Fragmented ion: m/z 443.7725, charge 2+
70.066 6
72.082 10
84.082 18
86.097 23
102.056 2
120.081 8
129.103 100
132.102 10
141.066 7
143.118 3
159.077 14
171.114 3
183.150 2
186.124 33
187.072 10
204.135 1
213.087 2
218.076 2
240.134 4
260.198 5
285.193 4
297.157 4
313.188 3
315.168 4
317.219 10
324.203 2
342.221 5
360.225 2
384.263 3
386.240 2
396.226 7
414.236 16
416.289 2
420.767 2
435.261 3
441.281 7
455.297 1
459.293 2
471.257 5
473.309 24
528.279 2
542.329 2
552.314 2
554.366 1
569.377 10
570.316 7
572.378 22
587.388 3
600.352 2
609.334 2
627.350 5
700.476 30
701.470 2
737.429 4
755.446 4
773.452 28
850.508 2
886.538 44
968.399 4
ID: GEKVGVGKI [99%]
Modified residues: none | Theoretical neutral mass: 885.5284 Da | Precursor mass error: +2.3 ppm | Bond coverage: 7 of 8 | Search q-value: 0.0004 | Taxon: Homo sapiens | Observed mass: 885.530 Da | Residues whose order the peaks leave open: G1-E2
Peak identities: {"132.102": "y(1)", "260.198": "y(2)", "317.219": "y(3)", "416.289": "y(4)", "473.309": "y(5)", "572.378": "y(6)", "700.476": "y(7)", "187.072": "b(2)", "315.168": "b(3)", "414.236": "b(4)", "471.257": "b(5)", "627.350": "b(7)", "755.446": "b(8)", "297.157": "b(3)-H2O", "396.226": "b(4)-H2O", "552.314": "b(6)-H2O", "609.334": "b(7)-H2O", "737.429": "b(8)-H2O", "159.077": "a(2)", "386.240": "a(4)", "435.261": "precursor-NH3 2+", "886.538": "precursor", "186.124": "internal GK", "285.193": "internal KVG", "313.188": "internal VGVG", "384.263": "internal KVGV", "72.082": "imm V", "84.082": "imm K-NH3", "86.097": "imm L/I", "102.056": "imm E"}

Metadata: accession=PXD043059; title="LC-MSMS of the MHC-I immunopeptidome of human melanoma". Species of origin: Homo sapiens. Sample details: extract: MHC class I immunoprecipitated peptides. A protease was not used on the sample before the peptides were measured. For these measurements the instrument was orbitrap.